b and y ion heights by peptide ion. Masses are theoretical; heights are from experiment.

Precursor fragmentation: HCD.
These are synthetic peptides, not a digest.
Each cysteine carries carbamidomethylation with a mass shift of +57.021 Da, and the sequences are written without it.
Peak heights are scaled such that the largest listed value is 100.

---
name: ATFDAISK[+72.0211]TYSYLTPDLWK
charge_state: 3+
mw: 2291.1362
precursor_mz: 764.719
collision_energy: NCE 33
mass_to_charge: [147.113,173.092,320.160,329.682,333.192,380.205,435.187,446.276,504.256,506.225,561.303,619.309,629.304,658.356,706.341,759.404,866.427,872.488,906.457,980.483,1007.504,1035.551,1122.583,1170.568,1257.600,1285.646,1386.694,1586.810,1673.842]
i: [10,20,1,9,34,3,19,20,1,26,9,16,1,100,5,71,1,47,4,1,5,29,40,1,1,14,11,1,2]
assignment: ["y(1)","b(2)","b(3)","y(5) 2+","y(2)","y(6) 2+","b(4)","y(3)","b(9) 2+","b(5)","y(4)","b(6)","b(11) 2+","y(5)","b(7)","y(6)","b(15) 2+","y(7)","b(8)","b(17) 2+","b(9)","y(8)","y(9)","b(10)","b(11)","y(10)","y(11)","y(12)","y(13)"]

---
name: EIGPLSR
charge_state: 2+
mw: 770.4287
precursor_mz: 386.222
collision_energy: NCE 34
mass_to_charge: [175.119,243.134,262.151,300.155,375.235,472.288]
i: [82,3,22,1,100,3]
assignment: ["y(1)","b(2)","y(2)","b(3)","y(3)","y(4)"]

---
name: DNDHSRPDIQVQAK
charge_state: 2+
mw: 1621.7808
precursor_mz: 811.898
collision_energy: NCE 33
mass_to_charge: [147.113,218.150,346.208,445.277,469.192,525.734,569.195,573.336,589.763,639.297,639.849,686.420,697.363,703.326,725.296,738.845,754.384,898.499,937.376,1050.460,1178.518,1277.587,1405.646]
i: [74,81,21,12,20,16,7,6,100,49,26,16,9,38,16,8,16,14,32,21,44,35,16]
assignment: ["y(1)","y(2)","y(3)","y(4)","b(8) 2+","b(9) 2+","b(5)","y(5)","b(10) 2+","b(11) 2+","y(11) 2+","y(6)","y(12) 2+","b(12) 2+","b(6)","b(13) 2+","y(13) 2+","y(8)","b(8)","b(9)","b(10)","b(11)","b(12)"]

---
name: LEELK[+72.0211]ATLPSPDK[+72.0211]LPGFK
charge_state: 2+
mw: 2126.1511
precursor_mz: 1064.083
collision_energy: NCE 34
mass_to_charge: [147.113,243.134,294.181,351.203,372.177,448.255,485.261,561.340,685.377,686.380,756.414,761.456,840.459,857.461,973.535,1060.567,1157.620,1270.704,1371.752,1442.789,1642.905]
i: [6,34,10,7,43,94,11,18,10,3,5,12,5,4,27,6,100,14,17,17,4]
assignment: ["y(1)","b(2)","y(2)","y(3)","b(3)","y(4)","b(4)","y(5)","b(5)","y(12) 2+","b(6)","y(6)","b(14) 2+","b(7)","y(8)","y(9)","y(10)","y(11)","y(12)","y(13)","y(14)"]

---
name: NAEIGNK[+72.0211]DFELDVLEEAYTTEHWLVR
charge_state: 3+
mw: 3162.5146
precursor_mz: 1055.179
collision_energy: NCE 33
mass_to_charge: [175.119,186.087,274.187,315.130,387.271,428.214,573.351,638.328,710.410,839.452,940.500,1041.548,1052.023,1204.611,1275.648,1404.691,1533.733,1646.817,1745.886,1860.913,1973.997]
i: [35,90,8,100,17,7,22,4,34,14,18,38,4,50,41,39,42,43,18,12,5]
assignment: ["y(1)","b(2)","y(2)","b(3)","y(3)","b(4)","y(4)","y(10) 2+","y(5)","y(6)","y(7)","y(8)","y(17) 2+","y(9)","y(10)","y(11)","y(12)","y(13)","y(14)","y(15)","y(16)"]

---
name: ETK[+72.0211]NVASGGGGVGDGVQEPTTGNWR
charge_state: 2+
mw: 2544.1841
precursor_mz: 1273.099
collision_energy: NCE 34
mass_to_charge: [175.119,361.198,532.263,545.257,633.310,644.325,831.411,960.453,1088.512,1244.602,1359.629,1416.650,1515.719,1629.762,1686.783,1743.804,1830.837,1901.874]
i: [14,14,15,8,7,11,100,18,26,40,7,32,7,8,15,17,12,15]
assignment: ["y(1)","y(2)","y(4)","b(4)","y(5)","b(5)","y(7)","y(8)","y(9)","y(11)","y(12)","y(13)","y(14)","y(16)","y(17)","y(18)","y(19)","y(20)"]

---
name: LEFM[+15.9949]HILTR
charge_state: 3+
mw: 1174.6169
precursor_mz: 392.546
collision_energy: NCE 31
mass_to_charge: [175.119,243.134,276.167,320.200,337.652,389.251,390.202,393.718,450.736,467.252,502.335,531.774,639.394,674.297,786.429,787.381]
i: [43,31,36,91,2,99,2,43,1,62,80,40,100,10,11,1]
assignment: ["y(1)","b(2)","y(2)","y(5) 2+","b(5) 2+","y(3)","b(3)","y(6) 2+","b(7) 2+","y(7) 2+","y(4)","y(8) 2+","y(5)","b(5)","y(6)","b(6)"]

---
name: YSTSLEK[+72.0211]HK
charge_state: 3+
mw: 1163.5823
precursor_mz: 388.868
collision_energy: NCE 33
mass_to_charge: [147.113,242.648,251.103,284.172,307.169,363.711,407.227,457.751,484.288,501.267,613.330,726.414,813.446,914.494]
i: [45,5,11,87,3,26,43,17,73,6,100,61,100,4]
assignment: ["y(1)","y(3) 2+","b(2)","y(2)","y(4) 2+","y(5) 2+","y(6) 2+","y(7) 2+","y(3)","y(8) 2+","y(4)","y(5)","y(6)","y(7)"]